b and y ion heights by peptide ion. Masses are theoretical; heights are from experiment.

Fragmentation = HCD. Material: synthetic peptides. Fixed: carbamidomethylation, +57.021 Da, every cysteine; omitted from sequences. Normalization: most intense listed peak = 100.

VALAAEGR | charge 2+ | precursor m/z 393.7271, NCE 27
171.113 [57] b2
175.119 [4] y1
216.614 [1] y4++
232.140 [16] y2
252.132 [1] y5++
284.197 [14] b3
308.674 [10] y6++
344.193 [1] y7++
355.234 [2] b4
361.183 [10] y3
426.271 [1] b5
432.220 [60] y4
503.257 [100] y5
616.341 [93] y6
687.378 [38] y7

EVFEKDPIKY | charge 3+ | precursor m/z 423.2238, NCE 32
182.081 [63] y1
229.118 [5] b2
260.660 [22] y4++
310.176 [100] y2
382.221 [7] y6++
423.260 [22] y3
446.742 [3] y7++
520.313 [46] y4
569.811 [2] y9++
633.324 [2] b5
635.340 [12] y5
763.435 [10] y6
892.477 [5] y7

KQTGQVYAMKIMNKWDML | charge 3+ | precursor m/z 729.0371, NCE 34
132.102 [50] y1
257.161 [36] b2
263.142 [63] y2
358.208 [23] b3
403.214 [17] b7++
438.732 [7] b8++
504.253 [10] b9++
543.289 [49] b5
564.249 [12] y4
589.807 [14] y9++
624.842 [27] b11++
642.357 [100] b6
655.327 [11] y10++
690.362 [10] b12++
692.344 [32] y5
747.384 [14] b13++
772.377 [10] y12++
805.420 [41] b7
806.387 [27] y6
811.431 [20] b14++
876.457 [59] b8
904.471 [11] b15++
914.451 [19] y15++
937.427 [35] y7
961.984 [16] b16++
964.975 [14] y16++
1007.498 [52] b9
1050.511 [22] y8
1135.593 [10] b10
1178.606 [20] y9

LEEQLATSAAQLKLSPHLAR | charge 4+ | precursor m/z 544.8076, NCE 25
175.119 [5] y1
243.134 [95] b2
359.240 [5] y3
372.177 [19] b3
435.598 [5] y12+++
461.285 [5] y8++
464.609 [34] y13+++
498.291 [77] y14+++
500.235 [21] b4
521.970 [100] y15+++
559.665 [55] y16+++
581.856 [12] y10++
593.352 [17] y5
602.351 [20] y17+++
613.319 [22] b5
617.375 [21] y11++
645.365 [23] y18+++
652.893 [26] y12++
680.384 [9] y6
696.410 [62] y13++
746.933 [91] y14++
782.452 [74] y15++
793.468 [7] y7
838.994 [49] y16++
903.023 [6] y17++

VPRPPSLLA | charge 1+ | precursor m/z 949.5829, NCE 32
197.128 [4] b2
353.230 [54] b3
500.308 [5] y5
597.361 [100] y6
747.451 [8] b7
753.462 [18] y7
850.515 [7] y8
860.535 [22] b8

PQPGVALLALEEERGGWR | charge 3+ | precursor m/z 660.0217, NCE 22
175.119 [1] y1
226.119 [77] b2
316.175 [1] y5++
323.171 [1] b3
361.198 [1] y2
380.193 [1] b4
380.696 [1] y6++
445.217 [1] y7++
479.261 [1] b5
509.739 [1] y8++
550.298 [1] b6
566.281 [1] y9++
601.799 [1] y10++
631.342 [1] y5
658.341 [1] y11++
714.883 [1] y12++
750.402 [3] y13++
799.936 [1] y14++
828.447 [2] y15++
876.973 [100] y16++
941.003 [1] y17++

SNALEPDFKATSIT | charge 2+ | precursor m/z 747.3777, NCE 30
120.066 [4] y1
202.082 [51] b2
233.150 [5] y2
273.119 [100] b3
320.182 [1] y3
386.203 [22] b4
421.229 [1] y4
490.258 [4] y9++
492.266 [1] y5
515.246 [14] b5
537.267 [1] b10++
587.791 [1] b11++
620.361 [5] y6
631.307 [1] b12++
767.430 [7] y7
874.394 [1] b8
882.457 [1] y8
979.509 [43] y9
1073.526 [2] b10
1108.552 [8] y10
1174.574 [1] b11
1221.636 [4] y11
1261.606 [3] b12
1292.673 [1] y12

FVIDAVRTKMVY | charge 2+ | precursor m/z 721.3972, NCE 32
182.081 [100] y1
247.144 [91] b2
281.150 [18] y2
360.228 [5] b3
399.221 [3] y6++
401.235 [9] b7++
475.255 [7] b4
484.273 [6] y8++
515.806 [4] b9++
541.787 [3] y9++
581.326 [29] b10++
598.329 [24] y10++
630.860 [22] b11++
647.863 [9] y11++
797.434 [11] y6
801.462 [5] b7
902.509 [12] b8
967.539 [33] y8
1030.604 [27] b9
1082.566 [76] y9
1161.645 [17] b10
1195.650 [96] y10
1294.719 [5] y11